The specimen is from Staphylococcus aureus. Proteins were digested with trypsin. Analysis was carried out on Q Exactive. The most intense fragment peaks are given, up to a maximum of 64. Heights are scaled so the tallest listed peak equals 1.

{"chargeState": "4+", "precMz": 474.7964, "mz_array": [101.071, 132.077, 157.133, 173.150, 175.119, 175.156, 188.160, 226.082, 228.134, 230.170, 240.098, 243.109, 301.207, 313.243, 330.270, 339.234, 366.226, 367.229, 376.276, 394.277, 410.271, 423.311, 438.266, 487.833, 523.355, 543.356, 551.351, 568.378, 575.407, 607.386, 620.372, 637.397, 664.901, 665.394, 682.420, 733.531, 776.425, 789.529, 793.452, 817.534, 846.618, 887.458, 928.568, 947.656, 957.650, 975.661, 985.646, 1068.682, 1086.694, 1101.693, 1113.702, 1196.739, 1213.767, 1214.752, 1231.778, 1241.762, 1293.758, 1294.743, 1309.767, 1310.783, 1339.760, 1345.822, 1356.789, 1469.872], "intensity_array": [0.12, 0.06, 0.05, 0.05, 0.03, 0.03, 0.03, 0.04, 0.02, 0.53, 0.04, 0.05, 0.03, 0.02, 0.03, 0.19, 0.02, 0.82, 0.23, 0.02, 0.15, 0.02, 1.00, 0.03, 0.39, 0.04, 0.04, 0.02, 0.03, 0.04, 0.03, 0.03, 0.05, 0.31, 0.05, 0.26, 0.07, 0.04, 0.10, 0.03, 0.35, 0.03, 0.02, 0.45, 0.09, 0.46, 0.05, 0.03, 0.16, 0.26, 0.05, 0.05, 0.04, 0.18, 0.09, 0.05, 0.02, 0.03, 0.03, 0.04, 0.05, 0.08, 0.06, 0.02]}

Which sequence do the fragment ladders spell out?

The precursor, m/z 474.7964 with charge state 4+, has neutral mass 1895.156 Da.

y ladder (C-terminus first), start = water + proton (19.018):
y1 376.276: +357.258 = K(+229.16)
y2 733.531: +357.255 = K(+229.16)
y3 846.618: +113.087 = L/I
y4 975.661: +129.043 = E
y6 1231.778: +256.117 = perhaps Q + Q
y7 1345.822: +114.044 = N
What remains between the final y ion and the whole peptide (MH+)? 550.34 = a gap of unknown composition

b ladder, read from the N-terminal end, beginning with a proton (1.007):
b1 367.229: +366.222 = H with the terminal +229.16
b2 438.266: +71.037 = A
b3 551.351: +113.085 = L/I
b4 665.394: +114.043 = N
b5 793.452: +128.058 = Q

Given the precursor mass, the b ion at 793.452 and the y ion at 975.661 break bonds that are 128.06 apart: Q

(tmt)-HAINQQELK(tmt)K(tmt) matches; calculated mass 1895.156 Da. Note that the steps do not separate L from I.

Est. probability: 0.99
Identified fragments:
376.276: y1
733.531: y2
846.618: y3
975.661: y4
1231.778: y6
1345.822: y7
367.229: b1
438.266: b2
551.351: b3
665.394: b4
793.452: b5
957.650: y4-H2O
1086.694: y5-NH3
543.356: y5-H2O 2+
1213.767: y6-H2O
1214.752: y6-NH3
607.386: y6-H2O 2+
664.901: y7-NH3 2+
776.425: b5-NH3
339.234: a1
410.271: a2
523.355: a3
637.397: a4
228.134: int(IN)
243.109: int(NQ)
101.071: Imm-Q
230.170: intact tag